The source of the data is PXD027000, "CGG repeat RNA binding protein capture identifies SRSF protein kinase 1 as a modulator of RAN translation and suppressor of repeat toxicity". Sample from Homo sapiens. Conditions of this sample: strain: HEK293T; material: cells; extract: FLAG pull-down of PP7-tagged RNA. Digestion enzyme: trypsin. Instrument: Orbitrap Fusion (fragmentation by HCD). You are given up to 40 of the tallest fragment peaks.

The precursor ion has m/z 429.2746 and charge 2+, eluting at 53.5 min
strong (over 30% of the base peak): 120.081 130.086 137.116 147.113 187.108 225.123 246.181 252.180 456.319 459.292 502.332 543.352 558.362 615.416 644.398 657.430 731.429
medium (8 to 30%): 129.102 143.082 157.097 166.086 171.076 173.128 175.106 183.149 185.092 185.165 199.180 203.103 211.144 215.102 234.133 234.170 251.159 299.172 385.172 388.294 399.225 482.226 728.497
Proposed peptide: ELLNLKK (confidence 0.90)
PTMs: none
Calculated mass: 856.5382 Da
Error: -4.1 ppm
Intensity explained: 28%
Neutral mass: 856.535 Da
Interpreted peaks:
147.113 y1
388.294 y3
502.332 y4
615.416 y5
728.497 y6
129.102 y1-H2O
130.086 y1-NH3
225.123 b2-H2O